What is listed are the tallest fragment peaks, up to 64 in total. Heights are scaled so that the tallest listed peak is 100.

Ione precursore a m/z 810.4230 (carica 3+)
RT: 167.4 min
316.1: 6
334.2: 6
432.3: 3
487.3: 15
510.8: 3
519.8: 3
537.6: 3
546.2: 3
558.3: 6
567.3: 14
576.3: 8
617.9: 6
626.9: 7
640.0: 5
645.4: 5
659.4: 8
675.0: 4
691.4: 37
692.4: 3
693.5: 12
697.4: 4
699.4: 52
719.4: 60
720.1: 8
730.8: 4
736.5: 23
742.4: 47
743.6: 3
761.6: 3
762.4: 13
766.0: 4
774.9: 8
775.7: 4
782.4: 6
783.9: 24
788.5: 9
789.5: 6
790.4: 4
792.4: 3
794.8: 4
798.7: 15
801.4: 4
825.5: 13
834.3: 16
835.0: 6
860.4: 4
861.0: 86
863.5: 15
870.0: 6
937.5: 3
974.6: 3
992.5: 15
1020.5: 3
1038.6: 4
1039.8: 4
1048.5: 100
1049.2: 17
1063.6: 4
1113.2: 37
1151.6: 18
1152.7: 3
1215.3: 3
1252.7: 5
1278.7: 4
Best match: [TMT6plex]-TFTTQETITNAETAK[TMT6plex]EW
Certainty: near certain
Next best: none in contention
Mods: a TMT 6/10/11-plex tag on the N-terminus and a TMT 6/10/11-plex tag on K15
Formula: C102[13C]8H171N23[15N]2O36
Theoretical neutral mass: 2428.2528 Da
Error: -2.3 ppm
Matched intensity: 64%
Cleavages seen: 11 of 16
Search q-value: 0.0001
Protein: Glucose-6-phosphate isomerase (Gpi, Q6P6V0)
Location: 212-228
Organism: Rattus norvegicus
Observed mass: 2428.247 Da
Termini: one end was not made by the enzyme
Fragment assignments:
316.1 → y2-H2O
334.2 → y2
432.3 → y5++
567.3 → b8-H2O++
576.3 → b8++
617.9 → b9-H2O++
626.9 → b9++
640.0 → y9++
691.4 → y3
692.4 → y3 iso1
719.4 → b11++
762.4 → y4
774.9 → b12-H2O++
783.9 → b12++
825.5 → b13-H2O++
834.3 → b13++
861.0 → b14-H2O++
863.5 → y5
870.0 → b14++
937.5 → b6
974.6 → y6-H2O
992.5 → y6
1020.5 → b7-H2O
1038.6 → b7
1048.5 → b15++
1063.6 → y7
1113.2 → b16++
1151.6 → b8
1152.7 → b8 iso1
1252.7 → b9
1278.7 → y9

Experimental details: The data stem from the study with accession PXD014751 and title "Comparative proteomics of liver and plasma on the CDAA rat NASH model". organism=Rattus norvegicus. Recorded for this sample: strain: Han Wistar (RjHan:WI); time: 12 weeks on diet; diet: CDAA and CSAA animals mixed in one TMT plex. Digestion enzyme: trypsin. Note that the data were acquired on Orbitrap Fusion Lumos with CID fragmentation. Fragment masses are of low resolution, good to about 0.5 m/z.